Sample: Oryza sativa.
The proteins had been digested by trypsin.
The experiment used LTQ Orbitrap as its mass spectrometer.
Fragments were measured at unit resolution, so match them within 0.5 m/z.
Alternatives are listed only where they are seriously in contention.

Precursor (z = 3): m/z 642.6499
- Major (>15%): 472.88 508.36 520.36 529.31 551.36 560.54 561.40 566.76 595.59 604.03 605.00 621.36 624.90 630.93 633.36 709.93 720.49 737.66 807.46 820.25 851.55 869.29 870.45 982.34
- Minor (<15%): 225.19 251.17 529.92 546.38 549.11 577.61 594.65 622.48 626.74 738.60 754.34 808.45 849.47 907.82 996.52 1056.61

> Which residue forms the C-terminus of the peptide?
The residue is arginine (R).

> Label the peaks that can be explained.
472.88 -> y8^2, 508.36 -> y4, 520.36 -> y9-H2O^2, 529.31 -> y9^2, 551.36 -> b10-H2O^2, 560.54 -> b10^2, 566.76 -> y15^3, 604.03 -> b11^2, 621.36 -> y5, 622.48 -> y5 M+1, 709.93 -> b13^2, 720.49 -> y6, 737.66 -> y13^2, 754.34 -> b7, 807.46 -> y7, 808.45 -> y7 M+1, 820.25 -> b15^2, 849.47 -> y15^2, 869.29 -> b8, 870.45 -> b8 M+1, 982.34 -> b9

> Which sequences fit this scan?
IDSHGEDDLHSVIGYLR
P(correct): 0.99

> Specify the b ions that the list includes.
b7, b8, b9, b10, b11, b13 and b15.

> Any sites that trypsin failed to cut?
It has none.

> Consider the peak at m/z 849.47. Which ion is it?
The signal at m/z 849.47 is annotated y15^2: the last 15 residues (SHGEDDLHSVIGYLR), charge 2+.

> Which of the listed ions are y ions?
y4, y5, y6, y7, y8, y9, y13 and y15.